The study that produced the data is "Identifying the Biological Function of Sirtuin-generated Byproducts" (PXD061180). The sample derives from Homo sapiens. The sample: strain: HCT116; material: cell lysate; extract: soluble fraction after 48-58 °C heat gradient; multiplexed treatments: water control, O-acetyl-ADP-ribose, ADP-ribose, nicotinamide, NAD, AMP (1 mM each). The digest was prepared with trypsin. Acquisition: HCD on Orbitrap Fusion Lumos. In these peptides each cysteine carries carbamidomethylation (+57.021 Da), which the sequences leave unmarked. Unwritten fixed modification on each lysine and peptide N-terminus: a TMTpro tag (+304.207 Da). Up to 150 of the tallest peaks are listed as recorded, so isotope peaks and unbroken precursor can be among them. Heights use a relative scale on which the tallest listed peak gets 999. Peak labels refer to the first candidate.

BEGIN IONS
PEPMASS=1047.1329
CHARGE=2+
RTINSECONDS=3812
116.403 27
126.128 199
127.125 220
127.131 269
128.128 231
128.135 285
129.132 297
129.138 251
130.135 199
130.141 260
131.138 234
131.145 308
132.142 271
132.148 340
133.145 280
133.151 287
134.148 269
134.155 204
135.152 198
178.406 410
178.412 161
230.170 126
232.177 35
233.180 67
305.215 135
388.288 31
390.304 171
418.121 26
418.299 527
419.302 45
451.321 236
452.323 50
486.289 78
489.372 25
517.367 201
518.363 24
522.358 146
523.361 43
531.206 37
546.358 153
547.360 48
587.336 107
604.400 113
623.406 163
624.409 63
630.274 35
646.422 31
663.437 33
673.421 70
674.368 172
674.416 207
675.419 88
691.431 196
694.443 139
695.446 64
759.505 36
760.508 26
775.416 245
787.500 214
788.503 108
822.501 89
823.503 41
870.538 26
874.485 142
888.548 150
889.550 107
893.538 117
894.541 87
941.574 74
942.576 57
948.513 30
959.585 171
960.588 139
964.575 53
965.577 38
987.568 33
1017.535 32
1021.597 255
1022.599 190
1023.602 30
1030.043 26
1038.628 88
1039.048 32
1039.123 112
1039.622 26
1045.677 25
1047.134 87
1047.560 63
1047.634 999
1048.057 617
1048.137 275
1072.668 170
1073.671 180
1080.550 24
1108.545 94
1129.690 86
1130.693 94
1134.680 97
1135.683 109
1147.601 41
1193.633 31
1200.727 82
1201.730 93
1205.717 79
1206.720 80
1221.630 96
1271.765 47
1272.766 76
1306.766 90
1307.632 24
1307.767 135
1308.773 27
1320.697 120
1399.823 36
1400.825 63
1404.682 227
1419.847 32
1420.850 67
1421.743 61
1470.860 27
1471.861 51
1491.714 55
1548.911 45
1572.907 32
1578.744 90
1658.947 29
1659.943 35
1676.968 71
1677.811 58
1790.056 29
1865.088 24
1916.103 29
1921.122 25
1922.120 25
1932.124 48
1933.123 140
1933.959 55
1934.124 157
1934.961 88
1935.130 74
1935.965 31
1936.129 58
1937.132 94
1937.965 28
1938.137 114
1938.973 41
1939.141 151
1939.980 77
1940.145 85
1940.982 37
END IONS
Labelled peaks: reporter ion at 126.128, reporter ion at 127.125, reporter ion at 127.131, reporter ion at 128.128, reporter ion at 128.135, reporter ion at 129.132, reporter ion at 129.138, reporter ion at 130.135, reporter ion at 130.141, reporter ion at 131.138, reporter ion at 131.145, reporter ion at 132.142, reporter ion at 132.148, reporter ion at 133.145, reporter ion at 133.151, reporter ion at 134.148, reporter ion at 134.155, reporter ion at 135.152, cleaved tag at 305.215, a1 at 390.304, b1 at 418.299, b1 iso1 at 419.302, y1 at 451.321, y1 iso1 at 452.323, a2 at 518.363, y2 at 522.358, y2 iso1 at 523.361, b2 at 546.358, b2 iso1 at 547.360, y3 at 623.406, y3 iso1 at 624.409, a3 at 646.422, b3 at 674.416, b3 iso1 at 675.419, y4 at 694.443, y4 iso1 at 695.446, a4 at 759.505, a4 iso1 at 760.508, b4 at 787.500, b4 iso1 at 788.503, y5 at 822.501, y5 iso1 at 823.503, b5-H2O at 870.538, b5 at 888.548, b5 iso1 at 889.550, y6 at 893.538, y6 iso1 at 894.541, b6-H2O at 941.574, b6-H2O iso1 at 942.576, b6 at 959.585, b6 iso1 at 960.588, y7 at 964.575, y7 iso1 at 965.577, y8 at 1021.597, y8 iso1 at 1022.599, y8 iso2 at 1023.602, precursor-NH3++ at 1038.628, precursor-NH3++ iso1 at 1039.123, precursor-NH3++ iso2 at 1039.622, precursor++ at 1047.134, b7 at 1072.668, b7 iso1 at 1073.671, b8 at 1129.690, b8 iso1 at 1130.693, y9 at 1134.680, y9 iso1 at 1135.683, b9 at 1200.727, b9 iso1 at 1201.730, y10 at 1205.717, y10 iso1 at 1206.720, b10 at 1271.765, y11 at 1306.766, y11 iso1 at 1307.767, y11 iso2 at 1308.773, b11 at 1399.823, y12 at 1419.847, b12 at 1470.860, y14-NH3 at 1658.947, y14-NH3 iso1 at 1659.943
Possible sequences:
1. IQQLTALGAAQATAK 0.99
Chemical formula: C80[13C]14H163N21[15N]4O27
Precursor error: +0.5 ppm
Intensity explained: 60%
Source protein: Prefoldin subunit 5 (PFDN5, Q99471)
Residues: 139-153
Protein's organism: Homo sapiens